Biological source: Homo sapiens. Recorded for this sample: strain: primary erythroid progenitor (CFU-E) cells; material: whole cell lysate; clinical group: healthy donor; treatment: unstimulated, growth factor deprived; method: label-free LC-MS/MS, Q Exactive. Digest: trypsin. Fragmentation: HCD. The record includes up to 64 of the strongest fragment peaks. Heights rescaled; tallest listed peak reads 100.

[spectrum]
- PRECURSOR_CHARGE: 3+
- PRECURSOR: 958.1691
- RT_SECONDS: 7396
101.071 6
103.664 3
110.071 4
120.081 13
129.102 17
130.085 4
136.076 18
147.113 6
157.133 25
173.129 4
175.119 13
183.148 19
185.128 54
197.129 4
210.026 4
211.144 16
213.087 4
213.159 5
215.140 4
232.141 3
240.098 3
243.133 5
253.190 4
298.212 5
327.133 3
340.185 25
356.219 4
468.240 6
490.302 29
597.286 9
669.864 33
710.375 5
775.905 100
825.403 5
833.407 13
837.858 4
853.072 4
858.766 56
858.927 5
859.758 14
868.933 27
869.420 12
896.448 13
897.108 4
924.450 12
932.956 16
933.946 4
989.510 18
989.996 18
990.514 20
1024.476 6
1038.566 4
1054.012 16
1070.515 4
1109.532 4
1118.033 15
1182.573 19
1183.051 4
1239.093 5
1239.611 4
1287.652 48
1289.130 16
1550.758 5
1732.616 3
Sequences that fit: {"ALLPLEQELQADPDSGRPLQGSLGPGGR at M+1": "good"}
Theoretical neutral mass: 2870.4886 Da; Intensity explained: 66%; Bond coverage: 13 of 27; From protein: Peroxisome biogenesis factor 10 (PEX10, O60683); Position in protein: 109-136; Organism: Homo sapiens
Interpreted peaks: 101.071 -> imm Q | 157.133 -> a2 | 175.119 -> y1 | 183.148 -> int(LP-CO) | 185.128 -> b2 | 211.144 -> int(LP) | 213.087 -> int(DP) | 215.140 -> int(LE-CO) | 232.141 -> y2 | 243.133 -> int(LE) | 298.212 -> b3 | 340.185 -> int(PLE) | 468.240 -> int(PLEQ) | 597.286 -> int(PLEQE) | 669.864 -> y14++ | 710.375 -> int(PLEQEL) | 775.905 -> y16++ | 833.407 -> y17++ | 858.766 -> y25+++ | 868.933 -> y18++ | 924.450 -> y19-NH3++ | 932.956 -> y19++ | 989.510 -> y20++ | 1038.566 -> y11 | 1054.012 -> y21++ | 1109.532 -> y22-NH3++ | 1182.573 -> y23++ | 1287.652 -> y25++